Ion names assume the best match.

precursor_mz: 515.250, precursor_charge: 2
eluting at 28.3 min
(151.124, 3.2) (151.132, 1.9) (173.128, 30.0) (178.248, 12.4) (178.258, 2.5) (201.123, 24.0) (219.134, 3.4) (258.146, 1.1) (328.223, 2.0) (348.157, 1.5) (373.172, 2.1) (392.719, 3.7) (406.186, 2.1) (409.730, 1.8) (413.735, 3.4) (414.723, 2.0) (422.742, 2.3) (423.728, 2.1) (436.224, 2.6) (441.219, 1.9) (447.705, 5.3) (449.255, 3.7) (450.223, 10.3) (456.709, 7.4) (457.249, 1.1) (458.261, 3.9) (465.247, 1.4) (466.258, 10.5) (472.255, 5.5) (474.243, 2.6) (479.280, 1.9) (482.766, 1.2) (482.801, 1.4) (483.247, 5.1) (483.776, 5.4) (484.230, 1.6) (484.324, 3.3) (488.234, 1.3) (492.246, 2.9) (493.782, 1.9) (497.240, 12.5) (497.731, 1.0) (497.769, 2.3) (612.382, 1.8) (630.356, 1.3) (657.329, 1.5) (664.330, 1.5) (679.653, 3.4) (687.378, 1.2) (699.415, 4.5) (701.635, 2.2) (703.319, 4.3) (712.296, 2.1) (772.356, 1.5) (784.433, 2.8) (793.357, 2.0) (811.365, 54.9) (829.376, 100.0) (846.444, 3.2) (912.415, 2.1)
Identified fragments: 219.134 is y2; 657.329 is y5; 772.356 is y6; 829.376 is y7; 201.123 is b2; 258.146 is b3; 373.172 is b4; 664.330 is b6; 811.365 is b7; 406.186 is b7++; 912.415 is b8; 456.709 is b8++; 348.157 is y3-H2O; 793.357 is b7-H2O; 447.705 is b8-H2O++; 173.128 is a2
Candidate sequences:
- TVGDKYM[Oxidation]TV (confidence 0.99)
Share of listed intensity explained: 62%
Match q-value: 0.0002
Taxon: Homo sapiens
Stretches of unproven order: T1-V2, K5-Y6
Probably co-isolated: SPM[Oxidation]SQRPVL, 2+, precursor 515.77. Ions: 328.223 is y3; 484.324 is y4; 612.382 is y5; 699.415 is y6; 703.319 is b6

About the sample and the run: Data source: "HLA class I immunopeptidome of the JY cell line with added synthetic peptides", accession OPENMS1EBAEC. Taxonomy: Homo sapiens. The sample: strain: JY cell line. Undigested sample; no protease applied. Fragmentation type: CID.